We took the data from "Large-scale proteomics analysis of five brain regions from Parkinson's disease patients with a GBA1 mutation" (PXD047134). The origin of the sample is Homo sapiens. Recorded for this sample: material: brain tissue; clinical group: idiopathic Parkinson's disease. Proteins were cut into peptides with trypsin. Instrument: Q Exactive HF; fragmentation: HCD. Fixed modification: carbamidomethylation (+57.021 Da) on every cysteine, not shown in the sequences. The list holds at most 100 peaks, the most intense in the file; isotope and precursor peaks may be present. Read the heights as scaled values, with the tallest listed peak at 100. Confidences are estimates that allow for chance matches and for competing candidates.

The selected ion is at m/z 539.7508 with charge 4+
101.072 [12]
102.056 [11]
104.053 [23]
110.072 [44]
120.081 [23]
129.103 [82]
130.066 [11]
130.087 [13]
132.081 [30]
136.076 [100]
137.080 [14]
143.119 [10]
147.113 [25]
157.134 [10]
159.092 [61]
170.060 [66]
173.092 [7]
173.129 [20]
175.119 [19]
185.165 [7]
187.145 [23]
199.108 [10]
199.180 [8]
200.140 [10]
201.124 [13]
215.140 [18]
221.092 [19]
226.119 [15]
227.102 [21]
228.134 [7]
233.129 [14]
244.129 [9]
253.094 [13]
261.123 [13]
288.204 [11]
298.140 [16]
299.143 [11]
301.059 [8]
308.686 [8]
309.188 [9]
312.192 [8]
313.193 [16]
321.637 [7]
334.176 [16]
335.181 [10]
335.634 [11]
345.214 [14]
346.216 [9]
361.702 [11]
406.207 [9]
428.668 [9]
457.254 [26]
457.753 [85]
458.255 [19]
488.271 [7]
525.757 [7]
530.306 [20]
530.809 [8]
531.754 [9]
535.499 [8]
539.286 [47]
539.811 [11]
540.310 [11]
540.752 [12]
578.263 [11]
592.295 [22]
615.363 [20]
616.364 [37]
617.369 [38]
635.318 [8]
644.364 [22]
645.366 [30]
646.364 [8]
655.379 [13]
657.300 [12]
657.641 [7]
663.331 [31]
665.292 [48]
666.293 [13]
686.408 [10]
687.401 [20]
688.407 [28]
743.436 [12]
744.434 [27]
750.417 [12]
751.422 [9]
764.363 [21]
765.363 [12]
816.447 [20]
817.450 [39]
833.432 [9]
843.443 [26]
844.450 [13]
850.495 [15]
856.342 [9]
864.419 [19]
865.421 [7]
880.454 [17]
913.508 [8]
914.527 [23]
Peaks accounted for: 101.07 [immonium Q]; 102.06 [immonium E]; 104.05 [immonium M]; 110.07 [immonium H]; 129.10 [y1-H2O]; 130.09 [y1-NH3]; 136.08 [immonium Y]; 137.08 [immonium Y M+1]; 147.11 [y1]; 159.09 [immonium W]; 226.12 [int. VSG-H2O]; 244.13 [int. VSG]; 261.12 [y4++]; 406.21 [y3]; 535.50 [parent-NH3++++]; 578.26 [y5]; 657.30 [y17+++]; 657.64 [y17+++ M+1]; 665.29 [y6]; 666.29 [y6 M+1]; 764.36 [y7]; 765.36 [y7 M+1]
First choice: WAEYHADIYDKVSGDMQK, probability 0.99
Modified residues: none; Molecular formula: C96H138N24O31S; Matched intensity: 29%; Backbone bonds with an ion: 7 of 17; Species: Homo sapiens; Neutral mass: 2154.974 Da
Likely co-fragmented peptide: KADIGVAMGIAGSDVSK, 3+, precursor 540.29. Ions: 200.14 [b2]; 592.30 [y6]; 655.38 [b7]; 663.33 [y7]; 833.43 [y9]; 843.44 [b9]